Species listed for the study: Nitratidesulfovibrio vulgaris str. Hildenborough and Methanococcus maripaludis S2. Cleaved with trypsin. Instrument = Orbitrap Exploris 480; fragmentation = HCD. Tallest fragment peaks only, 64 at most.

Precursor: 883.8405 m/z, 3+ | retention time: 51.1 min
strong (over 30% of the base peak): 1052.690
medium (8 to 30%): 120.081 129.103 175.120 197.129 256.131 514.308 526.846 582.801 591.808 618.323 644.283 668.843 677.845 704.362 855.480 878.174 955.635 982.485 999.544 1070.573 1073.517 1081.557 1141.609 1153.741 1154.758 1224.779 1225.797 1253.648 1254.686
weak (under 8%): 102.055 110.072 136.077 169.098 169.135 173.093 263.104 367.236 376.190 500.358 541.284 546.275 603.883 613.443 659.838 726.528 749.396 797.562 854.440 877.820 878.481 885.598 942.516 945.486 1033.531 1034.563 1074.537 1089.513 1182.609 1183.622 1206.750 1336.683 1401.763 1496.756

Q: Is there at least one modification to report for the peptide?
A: No modification to report.

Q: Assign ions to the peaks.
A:
  175.120 y1
  500.358 y4
  613.443 y5
  726.528 y6
  797.562 y7
  955.635 y9
  1052.690 y10
  526.846 y10++
  1153.741 y11
  1224.779 y12
  263.104 b2
  376.190 b3
  644.283 b5
  854.440 b7
  982.485 b8
  1081.557 b9
  541.284 b9++
  1182.609 b10
  591.808 b10++
  1253.648 b11
  677.845 b12++
  1496.756 b14
  1206.750 y12-H2O
  603.883 y12-H2O++
  582.801 b10-H2O++
  618.323 b11-H2O++
  1336.683 b12-H2O
  668.843 b12-H2O++
  704.362 b13-H2O++
  877.820 precursor-H2O+++
  878.174 precursor-NH3+++
  169.098 PA internal
  173.093 TA internal
  256.131 PAS internal
  110.072 imm H
  120.081 imm F
  1183.622 b10 isotope

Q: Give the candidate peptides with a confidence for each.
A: DFIMHPLQVTATAATPASALLLIVR
Estimated confidence: confident